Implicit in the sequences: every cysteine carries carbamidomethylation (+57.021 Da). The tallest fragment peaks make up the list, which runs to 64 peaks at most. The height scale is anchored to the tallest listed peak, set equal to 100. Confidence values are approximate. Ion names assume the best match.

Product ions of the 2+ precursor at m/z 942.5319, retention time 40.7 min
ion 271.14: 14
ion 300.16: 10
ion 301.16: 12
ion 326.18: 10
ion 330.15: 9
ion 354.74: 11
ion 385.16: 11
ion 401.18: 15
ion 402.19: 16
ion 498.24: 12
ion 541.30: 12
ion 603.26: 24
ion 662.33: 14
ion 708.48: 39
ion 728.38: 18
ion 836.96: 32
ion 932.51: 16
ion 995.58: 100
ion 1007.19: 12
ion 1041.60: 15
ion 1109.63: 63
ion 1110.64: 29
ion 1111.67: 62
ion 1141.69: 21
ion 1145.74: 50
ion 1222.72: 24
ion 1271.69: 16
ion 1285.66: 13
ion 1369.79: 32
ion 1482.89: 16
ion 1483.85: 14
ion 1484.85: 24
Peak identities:
995.58  y_9
1109.63  y_10 +N
1222.72  y_11 +I
1369.79  y_12 +F
1482.89  y_13 +L
271.14  b_3 +QAA
402.19  b_4 +M
662.33  b_6 +LF
385.16  b_4-NH3
498.24  b_5-NH3
300.16  ADL internal
Peptide: QAAMLFINPPTADLLLR 0.90
PTMs: none
Molecular formula: C86H142N22O23S
Calculated monoisotopic mass: 1883.0339 Da
Bonds covered: 6 of 16
Protein: enoyl-[acyl-carrier-protein] reductase (MXAN_0845, Q1DE16)
Observed mass: 1883.049 Da
Stretches of unproven order: Q1-A3, P9-R17

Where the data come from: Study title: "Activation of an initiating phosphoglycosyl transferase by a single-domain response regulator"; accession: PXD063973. Taxonomy: Myxococcus xanthus DK 1622. Sample details: strain: DK1622 background; material: cells. enzyme=trypsin. Instrument used: Orbitrap Exploris 480. Fragmentation used: HCD.